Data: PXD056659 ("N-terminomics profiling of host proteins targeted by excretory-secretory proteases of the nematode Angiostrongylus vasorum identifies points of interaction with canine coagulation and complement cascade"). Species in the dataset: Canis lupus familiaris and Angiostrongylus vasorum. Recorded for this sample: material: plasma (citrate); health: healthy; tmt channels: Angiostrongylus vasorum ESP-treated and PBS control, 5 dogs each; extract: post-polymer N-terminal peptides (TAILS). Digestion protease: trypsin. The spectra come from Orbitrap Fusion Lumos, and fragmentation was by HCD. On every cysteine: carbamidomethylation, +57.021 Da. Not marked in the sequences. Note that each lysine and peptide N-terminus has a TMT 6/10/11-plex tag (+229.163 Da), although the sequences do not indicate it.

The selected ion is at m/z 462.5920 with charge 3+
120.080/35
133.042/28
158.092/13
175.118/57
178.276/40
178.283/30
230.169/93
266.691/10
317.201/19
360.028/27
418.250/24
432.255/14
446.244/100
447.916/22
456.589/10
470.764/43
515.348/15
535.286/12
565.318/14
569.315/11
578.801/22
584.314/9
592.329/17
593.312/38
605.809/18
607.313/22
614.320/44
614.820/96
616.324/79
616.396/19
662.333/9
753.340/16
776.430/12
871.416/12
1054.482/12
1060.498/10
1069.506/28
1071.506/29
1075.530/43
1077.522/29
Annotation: 175.118 (y(1) +R), 266.691 (y(2)^2 +K), 470.764 (y(5)^2 +FCT), 535.286 (y(6)^2 +E), 317.201 (b(1) +S), 446.244 (b(2) +E), 593.312 (b(3) +F), 753.340 (b(4) +C), 158.092 (y(1)-NH3), 515.348 (y(2)-NH3), 616.396 (y(3)-NH3), 776.430 (y(4)-NH3), 418.250 (a(2)), 565.318 (a(3)), 456.589 (precursor-H2O^3), 120.080 (immonium F), 133.042 (immonium C(cam)), 230.169 (intact tag)
Proposed sequence: SEFCTKR (0.99)
Formula: C54[13C]8H102N14[15N]2O17S
Matched intensity: 47%
Cleavages seen: 6 of 6
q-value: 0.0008
Precursor neutral mass: 1384.754 Da
Order not fixed by the main ion series: none